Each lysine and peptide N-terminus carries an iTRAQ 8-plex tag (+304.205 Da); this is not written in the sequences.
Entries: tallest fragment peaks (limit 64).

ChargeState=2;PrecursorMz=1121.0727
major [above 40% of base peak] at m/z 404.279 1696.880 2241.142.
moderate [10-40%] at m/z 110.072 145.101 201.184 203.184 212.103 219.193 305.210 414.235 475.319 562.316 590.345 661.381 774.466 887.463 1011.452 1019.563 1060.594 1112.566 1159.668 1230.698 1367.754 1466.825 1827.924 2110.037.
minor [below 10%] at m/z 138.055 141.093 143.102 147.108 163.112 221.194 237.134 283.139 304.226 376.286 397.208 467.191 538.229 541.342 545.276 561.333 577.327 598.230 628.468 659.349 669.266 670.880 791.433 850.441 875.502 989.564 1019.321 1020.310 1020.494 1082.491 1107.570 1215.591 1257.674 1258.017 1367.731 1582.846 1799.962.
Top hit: VADALTNAVAHVDDMPNAL
Posterior probability: 99%
Error: -4.7 ppm; Matched intensity: 69%; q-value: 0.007; Protein's organism: Homo sapiens; Precursor neutral mass: 2240.131 Da
Fragment assignments:
Imm-H: 110.072
int(PN): 212.103
int(HV): 237.134
int(PNA): 283.139
intact tag: 305.210
a1: 376.286
y4-NH3: 397.208
b1: 404.279
y4: 414.235
int(HVDD): 467.191
b2: 475.319
y5: 545.276
b3: 590.345
b4: 661.381
b5: 774.466
b13++: 791.433
b7: 989.564
y9: 1011.452
b8: 1060.594
y10: 1082.491
prec-NH3++: 1112.566
b9: 1159.668
b10: 1230.698
b11: 1367.754
b12: 1466.825
b14: 1696.880
b15: 1827.924
b18: 2110.037
prec: 2241.142

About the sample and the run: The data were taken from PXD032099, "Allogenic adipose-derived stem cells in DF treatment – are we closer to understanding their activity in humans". Source organism: Homo sapiens. Experimental condition: material: wound scraping; clinical group: neuropathic diabetic foot ulcer. The peptides result from digestion with trypsin. Note that the instrument was Q Exactive. Multiply charged fragments may be listed at their singly charged m/z, since the data were charge-deconvoluted.